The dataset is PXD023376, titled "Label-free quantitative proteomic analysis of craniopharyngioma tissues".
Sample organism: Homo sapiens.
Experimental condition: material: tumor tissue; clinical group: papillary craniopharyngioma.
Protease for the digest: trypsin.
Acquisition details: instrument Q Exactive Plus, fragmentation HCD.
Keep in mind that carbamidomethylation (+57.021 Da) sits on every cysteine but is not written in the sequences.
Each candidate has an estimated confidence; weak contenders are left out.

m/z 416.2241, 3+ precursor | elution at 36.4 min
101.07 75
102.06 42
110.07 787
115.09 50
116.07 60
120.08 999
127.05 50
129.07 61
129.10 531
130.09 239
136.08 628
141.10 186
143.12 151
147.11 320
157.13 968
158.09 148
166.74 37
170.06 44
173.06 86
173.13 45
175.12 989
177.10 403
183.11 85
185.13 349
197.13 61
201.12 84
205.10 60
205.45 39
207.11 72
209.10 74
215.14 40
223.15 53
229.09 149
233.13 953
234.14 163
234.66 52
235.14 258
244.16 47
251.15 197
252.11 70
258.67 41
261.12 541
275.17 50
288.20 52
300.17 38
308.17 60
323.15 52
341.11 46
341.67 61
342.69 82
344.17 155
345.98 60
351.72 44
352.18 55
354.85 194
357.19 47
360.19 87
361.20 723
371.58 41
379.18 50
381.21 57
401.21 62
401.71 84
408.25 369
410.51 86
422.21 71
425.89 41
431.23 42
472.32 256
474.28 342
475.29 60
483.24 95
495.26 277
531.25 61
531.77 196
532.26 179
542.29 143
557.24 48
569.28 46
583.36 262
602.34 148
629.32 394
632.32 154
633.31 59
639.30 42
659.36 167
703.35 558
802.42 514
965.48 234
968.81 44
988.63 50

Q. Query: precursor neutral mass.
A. First m/z − 1.00728, then × 3: 1245.650 Da.

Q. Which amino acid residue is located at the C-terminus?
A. K (lysine).

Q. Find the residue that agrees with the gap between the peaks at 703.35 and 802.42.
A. The distance between the peaks is 99.07, which fits the residue mass of valine (V), 99.07.

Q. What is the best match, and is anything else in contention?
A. IAPYVAHNFSK, near certain, 99%

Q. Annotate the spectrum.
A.
147.11,y1
234.14,y2
381.21,y3
495.26,y4
632.32,y5
703.35,y6
352.18,y6²⁺
802.42,y7
401.71,y7²⁺
965.48,y8
483.24,y8²⁺
531.77,y9²⁺
354.85,y9³⁺
185.13,b2
129.10,y1-H2O
130.09,y1-NH3
157.13,a2
308.17,internal VAH
323.15,internal AHN
360.19,internal PYV
422.21,internal VAHN
431.23,internal APYV
110.07,immonium H
120.08,immonium F
136.08,immonium Y